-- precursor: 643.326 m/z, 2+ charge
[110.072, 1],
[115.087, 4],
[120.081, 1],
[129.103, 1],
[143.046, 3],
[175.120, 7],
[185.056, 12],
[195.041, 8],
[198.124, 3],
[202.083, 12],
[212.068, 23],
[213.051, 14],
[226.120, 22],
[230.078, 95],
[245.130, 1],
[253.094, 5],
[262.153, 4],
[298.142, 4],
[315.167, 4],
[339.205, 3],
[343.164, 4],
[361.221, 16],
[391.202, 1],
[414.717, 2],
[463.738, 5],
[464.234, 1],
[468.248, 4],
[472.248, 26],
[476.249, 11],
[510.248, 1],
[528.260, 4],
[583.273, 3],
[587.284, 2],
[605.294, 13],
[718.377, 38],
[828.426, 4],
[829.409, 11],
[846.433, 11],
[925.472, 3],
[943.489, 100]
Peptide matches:
1) DNIPQLEDVSR	99%
PTMs: none
Theoretical neutral mass: 1284.6310 Da
Source protein: Tyrosine 3-monooxygenase (TH, P07101)
Position in protein: 298-308
Species: Homo sapiens
Measured neutral mass: 1284.637 Da
Order not fixed by the main ion series: D1-N2
Labelled peaks:
175.120 → y1
198.124 → internal PQ-CO
202.083 → a2
212.068 → b2-H2O
213.051 → b2-NH3
226.120 → internal PQ
230.078 → b2
262.153 → y2
315.167 → a3
339.205 → internal IPQ
343.164 → b3
361.221 → y3
414.717 → y7-H2O++
463.738 → y8-NH3++
468.248 → internal PQLE
472.248 → y8++
476.249 → y4
583.273 → internal PQLED
587.284 → y5-H2O
605.294 → y5
718.377 → y6
828.426 → y7-H2O
829.409 → y7-NH3
846.433 → y7
925.472 → y8-H2O
943.489 → y8

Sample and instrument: The sample was taken from Homo sapiens. The method of fragmentation was HCD.